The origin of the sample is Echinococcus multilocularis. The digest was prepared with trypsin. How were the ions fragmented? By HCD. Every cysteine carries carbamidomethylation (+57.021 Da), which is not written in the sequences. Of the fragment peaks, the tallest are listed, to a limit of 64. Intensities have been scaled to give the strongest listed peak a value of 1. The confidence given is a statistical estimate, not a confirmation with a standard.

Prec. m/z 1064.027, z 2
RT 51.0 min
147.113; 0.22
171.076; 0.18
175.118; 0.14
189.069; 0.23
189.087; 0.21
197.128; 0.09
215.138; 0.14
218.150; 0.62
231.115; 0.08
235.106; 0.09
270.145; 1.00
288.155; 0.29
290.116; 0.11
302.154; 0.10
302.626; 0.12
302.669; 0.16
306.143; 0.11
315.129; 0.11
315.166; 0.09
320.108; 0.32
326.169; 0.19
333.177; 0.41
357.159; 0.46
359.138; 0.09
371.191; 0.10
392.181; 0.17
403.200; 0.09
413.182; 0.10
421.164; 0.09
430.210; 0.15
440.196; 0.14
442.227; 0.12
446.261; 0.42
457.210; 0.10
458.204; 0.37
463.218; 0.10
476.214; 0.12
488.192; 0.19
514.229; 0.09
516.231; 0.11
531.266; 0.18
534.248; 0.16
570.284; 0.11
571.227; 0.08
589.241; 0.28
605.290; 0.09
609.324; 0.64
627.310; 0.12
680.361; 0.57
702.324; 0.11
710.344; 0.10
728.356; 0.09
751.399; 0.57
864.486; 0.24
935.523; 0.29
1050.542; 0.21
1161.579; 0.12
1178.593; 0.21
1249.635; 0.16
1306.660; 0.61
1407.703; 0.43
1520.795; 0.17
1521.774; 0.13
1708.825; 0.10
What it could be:
1) TSVMGMLTGAQDALAAYLDAK: confident, 99%
Mods: none
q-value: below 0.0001
Observed mass: 2126.039 Da
Peak annotations:
147.113; 0.22 "y(1)"
171.076; 0.18 "b(2)-H2O"
175.118; 0.14 "?"
189.069; 0.23 "int MG"
189.087; 0.21 "b(2)"
197.128; 0.09 "int LT-H2O"
215.138; 0.14 "int LT"
218.150; 0.62 "y(2)"
231.115; 0.08 "int VM"
235.106; 0.09 "int AY"
270.145; 1.00 "b(3)-H2O"
288.155; 0.29 "b(3)"
290.116; 0.11 "?"
302.154; 0.10 "int GML"
302.626; 0.12 "?"
302.669; 0.16 "?"
306.143; 0.11 "int AAY"
315.129; 0.11 "int AQD"
315.166; 0.09 "y(3)-H2O"
320.108; 0.32 "int MGM"
326.169; 0.19 "?"
333.177; 0.41 "y(3)"
357.159; 0.46 "?"
359.138; 0.09 "?"
371.191; 0.10 "int DALA"
392.181; 0.17 "int YLD"
403.200; 0.09 "int GMLT"
413.182; 0.10 "?"
421.164; 0.09 "?"
430.210; 0.15 "?"
440.196; 0.14 "?"
442.227; 0.12 "?"
446.261; 0.42 "y(4)"
457.210; 0.10 "?"
458.204; 0.37 "b(5)-H2O"
463.218; 0.10 "int AYLD"
476.214; 0.12 "b(5)"
488.192; 0.19 "?"
514.229; 0.09 "?"
516.231; 0.11 "?"
531.266; 0.18 "?"
534.248; 0.16 "?"
570.284; 0.11 "?"
571.227; 0.08 "?"
589.241; 0.28 "b(6)-H2O"
605.290; 0.09 "?"
609.324; 0.64 "y(5)"
627.310; 0.12 "?"
680.361; 0.57 "y(6)"
702.324; 0.11 "b(7)-H2O"
710.344; 0.10 "?"
728.356; 0.09 "?"
751.399; 0.57 "y(7)"
864.486; 0.24 "y(8)"
935.523; 0.29 "y(9)"
1050.542; 0.21 "y(10)"
1161.579; 0.12 "y(11)-NH3"
1178.593; 0.21 "y(11)"
1249.635; 0.16 "y(12)"
1306.660; 0.61 "y(13)"
1407.703; 0.43 "y(14)"
1520.795; 0.17 "y(15)"
1521.774; 0.13 "?"
1708.825; 0.10 "?"